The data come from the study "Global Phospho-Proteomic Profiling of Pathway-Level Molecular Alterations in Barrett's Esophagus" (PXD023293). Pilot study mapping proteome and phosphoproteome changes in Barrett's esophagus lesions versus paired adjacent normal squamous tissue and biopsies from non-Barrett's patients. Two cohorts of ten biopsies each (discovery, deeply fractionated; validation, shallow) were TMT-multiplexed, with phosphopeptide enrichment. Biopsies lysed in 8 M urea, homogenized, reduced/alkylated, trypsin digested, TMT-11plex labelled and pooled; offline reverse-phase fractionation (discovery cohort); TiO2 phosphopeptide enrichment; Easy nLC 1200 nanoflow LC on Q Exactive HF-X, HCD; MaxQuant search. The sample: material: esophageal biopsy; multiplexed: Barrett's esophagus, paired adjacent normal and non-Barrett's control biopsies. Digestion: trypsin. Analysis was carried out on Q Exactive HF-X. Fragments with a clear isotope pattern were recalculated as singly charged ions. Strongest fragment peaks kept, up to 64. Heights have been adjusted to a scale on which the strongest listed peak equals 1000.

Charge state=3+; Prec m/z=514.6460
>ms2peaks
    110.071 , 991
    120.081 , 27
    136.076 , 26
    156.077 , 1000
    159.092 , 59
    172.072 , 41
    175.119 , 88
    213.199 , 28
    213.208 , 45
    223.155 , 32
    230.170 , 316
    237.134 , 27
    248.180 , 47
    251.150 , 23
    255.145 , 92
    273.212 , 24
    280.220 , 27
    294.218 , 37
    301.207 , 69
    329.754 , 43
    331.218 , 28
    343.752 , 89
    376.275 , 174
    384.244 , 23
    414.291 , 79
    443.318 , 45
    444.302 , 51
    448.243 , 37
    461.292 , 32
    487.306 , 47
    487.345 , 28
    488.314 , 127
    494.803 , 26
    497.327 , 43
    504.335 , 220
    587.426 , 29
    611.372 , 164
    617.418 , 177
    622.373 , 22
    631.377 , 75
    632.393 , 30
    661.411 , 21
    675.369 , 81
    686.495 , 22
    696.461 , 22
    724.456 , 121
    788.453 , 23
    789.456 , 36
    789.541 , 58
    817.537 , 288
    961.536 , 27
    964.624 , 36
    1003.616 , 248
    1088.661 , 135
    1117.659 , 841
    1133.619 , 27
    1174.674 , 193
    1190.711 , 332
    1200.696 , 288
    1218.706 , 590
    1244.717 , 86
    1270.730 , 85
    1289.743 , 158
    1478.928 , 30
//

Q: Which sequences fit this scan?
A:
- (tmt)-AM(ox)INLHIQK(tmt) | 0.99

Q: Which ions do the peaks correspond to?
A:
110.071	Imm-H
230.170	tag ion
273.212	a1+
301.207	b1+
376.275	y1+
384.244	b2-CH4SO+
448.243	b2+
487.306	y2-NH3+
497.327	b3-CH4SO+
504.335	y2+
611.372	b4-CH4SO+
617.418	y3+
675.369	b4+
724.456	b5-CH4SO+
788.453	b5+

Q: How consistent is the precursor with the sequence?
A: The calculated value is m/z 514.6461, and the resulting error is -0.2 ppm.

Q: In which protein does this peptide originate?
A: CDGSH iron-sulfur domain-containing protein 1 (CISD1, Q9NZ45), residues 43 to 51.

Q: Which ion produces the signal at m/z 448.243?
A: The ion b2+ gives the peak at m/z 448.243; it corresponds to the first 2 residues (AM), charge 1+.

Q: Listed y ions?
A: y1, y2 and y3.